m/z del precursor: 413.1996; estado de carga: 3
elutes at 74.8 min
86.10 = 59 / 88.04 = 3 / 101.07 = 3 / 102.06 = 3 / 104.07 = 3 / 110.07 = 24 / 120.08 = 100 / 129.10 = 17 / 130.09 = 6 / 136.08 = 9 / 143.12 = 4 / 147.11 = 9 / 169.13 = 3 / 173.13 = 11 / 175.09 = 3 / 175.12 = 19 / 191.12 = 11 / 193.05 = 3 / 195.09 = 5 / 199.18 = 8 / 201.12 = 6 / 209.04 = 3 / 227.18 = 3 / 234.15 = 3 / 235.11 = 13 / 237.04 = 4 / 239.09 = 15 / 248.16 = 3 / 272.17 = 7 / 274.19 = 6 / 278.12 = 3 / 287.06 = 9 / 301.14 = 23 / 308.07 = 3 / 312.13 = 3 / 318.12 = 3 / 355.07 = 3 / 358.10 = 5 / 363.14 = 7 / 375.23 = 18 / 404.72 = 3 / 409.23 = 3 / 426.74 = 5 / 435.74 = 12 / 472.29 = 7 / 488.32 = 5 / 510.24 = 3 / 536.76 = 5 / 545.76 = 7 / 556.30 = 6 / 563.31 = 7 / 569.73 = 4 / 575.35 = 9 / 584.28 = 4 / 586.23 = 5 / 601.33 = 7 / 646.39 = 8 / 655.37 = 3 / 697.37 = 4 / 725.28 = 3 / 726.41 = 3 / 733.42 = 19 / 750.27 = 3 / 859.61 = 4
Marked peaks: 175.12 is y1, 274.19 is y2, 375.23 is y3, 488.32 is y4, 575.35 is y5, 646.39 is y6, 733.42 is y7, 435.74 is y8(2+), 510.24 is y9(2+), 545.76 is y10(2+), 750.27 is b7, 426.74 is y8-H2O(2+), 536.76 is y10-H2O(2+), 191.12 is a2, 173.13 is int(SL-CO), 201.12 is int(SL), 287.06 is int(C[Methylthio]H), 358.10 is int(AC[Methylthio]H), 86.10 is immonium L/I, 110.07 is immonium H, 120.08 is immonium F
Best candidate: FAC[Methylthio]HSASLTVR
Est. probability: 99%
Molecular formula: C52H84N16O15S2; Theoretical neutral mass: 1236.5743 Da; Precursor mass error: +2.1 ppm; Share of listed intensity explained: 59%; Order taken from the database: none

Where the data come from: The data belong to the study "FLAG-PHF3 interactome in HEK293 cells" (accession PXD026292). Sampled organism(s): Homo sapiens. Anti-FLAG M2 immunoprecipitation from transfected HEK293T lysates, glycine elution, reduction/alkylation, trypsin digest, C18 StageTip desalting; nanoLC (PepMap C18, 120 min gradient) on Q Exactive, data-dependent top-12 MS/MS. Experimental condition: strain: HEK293T; material: cells (anti-FLAG immunoprecipitate); treatment: empty vector control; time: 48 h after transfection; extract: glycine eluate, trypsin digest. The protease used was trypsin. Fragmentation by HCD; spectra measured on Q Exactive.